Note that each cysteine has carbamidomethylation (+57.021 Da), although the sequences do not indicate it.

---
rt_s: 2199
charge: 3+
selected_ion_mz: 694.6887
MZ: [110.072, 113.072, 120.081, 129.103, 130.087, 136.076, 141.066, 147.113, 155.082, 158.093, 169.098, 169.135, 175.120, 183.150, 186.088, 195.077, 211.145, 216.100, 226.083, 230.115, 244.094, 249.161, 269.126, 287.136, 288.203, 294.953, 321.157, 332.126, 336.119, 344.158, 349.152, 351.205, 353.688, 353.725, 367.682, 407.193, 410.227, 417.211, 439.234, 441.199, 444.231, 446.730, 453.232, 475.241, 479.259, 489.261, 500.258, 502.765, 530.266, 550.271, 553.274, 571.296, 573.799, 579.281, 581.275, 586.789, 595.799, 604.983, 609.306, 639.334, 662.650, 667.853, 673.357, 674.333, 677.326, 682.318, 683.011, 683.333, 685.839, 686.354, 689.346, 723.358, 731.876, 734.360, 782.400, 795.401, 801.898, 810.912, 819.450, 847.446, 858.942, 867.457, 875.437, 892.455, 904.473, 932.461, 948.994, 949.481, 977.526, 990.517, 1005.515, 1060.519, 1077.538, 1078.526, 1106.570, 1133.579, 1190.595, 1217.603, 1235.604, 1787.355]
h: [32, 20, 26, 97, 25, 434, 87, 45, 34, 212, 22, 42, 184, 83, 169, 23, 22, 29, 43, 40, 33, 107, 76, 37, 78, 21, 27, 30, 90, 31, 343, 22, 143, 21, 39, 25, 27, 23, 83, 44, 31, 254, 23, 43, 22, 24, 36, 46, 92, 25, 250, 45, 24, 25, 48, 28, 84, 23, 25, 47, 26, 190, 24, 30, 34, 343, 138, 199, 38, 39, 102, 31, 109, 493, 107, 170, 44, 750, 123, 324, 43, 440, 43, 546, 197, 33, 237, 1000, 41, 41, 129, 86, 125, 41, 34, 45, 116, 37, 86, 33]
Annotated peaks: 175.120 y1, 439.234 y3, 553.274 y4, 682.318 y5, 795.401 y6, 892.455 y7, 446.730 y7^2, 949.481 y8, 475.241 y8^2, 1077.538 y9, 1235.604 y11, 158.093 y1-NH3, 321.157 y2-NH3, 875.437 y7-NH3, 932.461 y8-NH3, 1060.519 y9-NH3, 530.266 y9-H2O^2, 581.275 y10-NH3^2, 1217.603 y11-H2O, 609.306 y11-H2O^2, 444.231 b8-NH3^2, 155.082 internal GP, 183.150 internal PL-CO, 186.088 internal QG, 211.145 internal PL, 216.100 internal NT, 226.083 internal EN-H2O, 230.115 internal TQ, 244.094 internal EN, 269.126 internal GTQ-H2O, 287.136 internal GTQ, 344.158 internal GTQG, 136.076 imm. Y
Interpretation: KQKN(deam)AYIGTQGPLENTYR
P(correct): 0.55
Alternatives: KQ(deam)KNAYIGTQGPLENTYR 0.30; something unlisted 0.15
Too few site-determining ions to place the modification firmly.
Protein: Tyrosine-protein phosphatase non-receptor type 9 (PTPN9, P43378)

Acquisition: Organism(s): Homo sapiens. Fragment ions were generated by HCD.